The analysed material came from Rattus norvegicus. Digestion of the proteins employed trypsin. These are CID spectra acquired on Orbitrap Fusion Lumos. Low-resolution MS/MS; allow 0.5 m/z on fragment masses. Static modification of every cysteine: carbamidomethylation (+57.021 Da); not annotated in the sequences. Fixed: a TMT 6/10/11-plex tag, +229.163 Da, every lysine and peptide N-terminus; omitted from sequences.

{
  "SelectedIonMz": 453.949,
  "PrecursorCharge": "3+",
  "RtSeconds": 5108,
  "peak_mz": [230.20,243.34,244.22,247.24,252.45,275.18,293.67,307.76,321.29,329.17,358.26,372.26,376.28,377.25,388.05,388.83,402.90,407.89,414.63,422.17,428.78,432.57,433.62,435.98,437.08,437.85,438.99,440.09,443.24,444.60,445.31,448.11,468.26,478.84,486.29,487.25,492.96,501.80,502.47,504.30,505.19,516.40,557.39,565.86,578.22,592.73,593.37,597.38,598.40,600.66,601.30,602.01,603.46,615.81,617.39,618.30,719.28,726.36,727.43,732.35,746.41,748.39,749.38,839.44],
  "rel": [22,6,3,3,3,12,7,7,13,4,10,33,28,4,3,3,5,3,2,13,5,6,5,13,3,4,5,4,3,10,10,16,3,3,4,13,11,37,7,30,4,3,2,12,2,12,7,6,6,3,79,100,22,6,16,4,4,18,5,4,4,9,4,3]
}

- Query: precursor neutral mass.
  It is 1358.825 Da, since (m/z − 1.00728) × 3 gives that value.

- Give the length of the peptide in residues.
  Number of residues: 7.

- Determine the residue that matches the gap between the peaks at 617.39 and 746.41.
  Subtraction gives 129.02, which matches the residue mass of glutamate (E) (129.04).

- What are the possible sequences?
  #1 VREEIQK [99%]

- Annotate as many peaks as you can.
  - y1, 376.28
- y2, 504.30
- y3, 617.39
- y4, 746.41
- y6²⁺, 516.40
- b1, 329.17
- b4²⁺, 372.26
- b6²⁺, 492.96
- y1-H2O, 358.26
- y2-NH3, 487.25
- precursor-H2O³⁺, 448.11
- y1 isotope, 377.25
- y2 isotope, 505.19
- y3 isotope, 618.30

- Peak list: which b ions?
  b1, b4 and b6.

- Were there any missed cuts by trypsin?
  The count is 1, after R2.

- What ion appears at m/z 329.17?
  The signal at m/z 329.17 is annotated b1: the first residue (V), charge 1+.

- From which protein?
  Apolipoprotein A-IV (Apoa4, P02651), residues 98 to 104.